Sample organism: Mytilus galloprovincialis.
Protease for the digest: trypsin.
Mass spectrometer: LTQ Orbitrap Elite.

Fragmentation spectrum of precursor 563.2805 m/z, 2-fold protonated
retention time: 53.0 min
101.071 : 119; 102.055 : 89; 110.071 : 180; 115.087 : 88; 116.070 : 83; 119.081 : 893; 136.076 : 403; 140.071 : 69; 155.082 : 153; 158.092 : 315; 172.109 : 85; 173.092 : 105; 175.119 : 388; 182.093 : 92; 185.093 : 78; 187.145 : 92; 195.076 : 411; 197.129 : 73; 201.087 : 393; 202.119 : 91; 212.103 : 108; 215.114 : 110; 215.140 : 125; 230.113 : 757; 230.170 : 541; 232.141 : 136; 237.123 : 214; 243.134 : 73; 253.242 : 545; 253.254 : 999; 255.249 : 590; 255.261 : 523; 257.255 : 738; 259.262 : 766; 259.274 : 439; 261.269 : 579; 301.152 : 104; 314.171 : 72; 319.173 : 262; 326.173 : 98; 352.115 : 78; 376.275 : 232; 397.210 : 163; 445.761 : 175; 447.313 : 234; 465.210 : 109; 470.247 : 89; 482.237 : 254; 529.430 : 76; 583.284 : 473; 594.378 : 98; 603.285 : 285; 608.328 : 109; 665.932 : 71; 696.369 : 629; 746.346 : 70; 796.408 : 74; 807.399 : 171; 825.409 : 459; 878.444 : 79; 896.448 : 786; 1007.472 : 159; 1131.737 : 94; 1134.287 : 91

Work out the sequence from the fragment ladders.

Since the precursor at m/z 563.2805 has charge 2+, its neutral mass is 1124.546 Da.

Starting from water plus a proton (19.018), the y series reads from the C-terminus:
y1 175.119: +156.101 = R
y2 232.141: +57.022 = G
y3 319.173: +87.032 = S
y4 482.237: +163.064 = Y
y5 583.284: +101.047 = T
y6 696.369: +113.085 = L/I
y7 825.409: +129.040 = E
y8 896.448: +71.039 = A
How far from the last y ion to MH+? 229.11 = maybe Q + T; order not shown

Here is the b series, read from the N-terminus and starting from a proton (1.007):
b2 230.113: +229.106 = maybe Q + T; order not shown
b3 301.152: +71.039 = A

The steps fix [229.106 Da]AELTYSGR, where a mass stands for residues that they leave open. Any L could be I.

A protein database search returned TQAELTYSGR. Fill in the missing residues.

229.106: TQ, 229.106 by calculation
The peptide's calculated mass is 1124.546 Da.

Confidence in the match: 0.99
Ions assigned: 896.448 -> y8 | 230.113 -> b2 | 696.369 -> y6 | 583.284 -> y5 | 825.409 -> y7 | 136.076 -> imm Y | 175.119 -> y1 | 158.092 -> y1-NH3 | 319.173 -> y3 | 482.237 -> y4 | 1007.472 -> y9-NH3 | 232.141 -> y2 | 101.071 -> imm Q | 215.114 -> y2-NH3 | 465.210 -> y4-NH3 | 212.103 -> b2-H2O | 301.152 -> b3 | 202.119 -> a2 | 102.055 -> imm E | 878.444 -> y8-H2O | 314.171 -> int AEL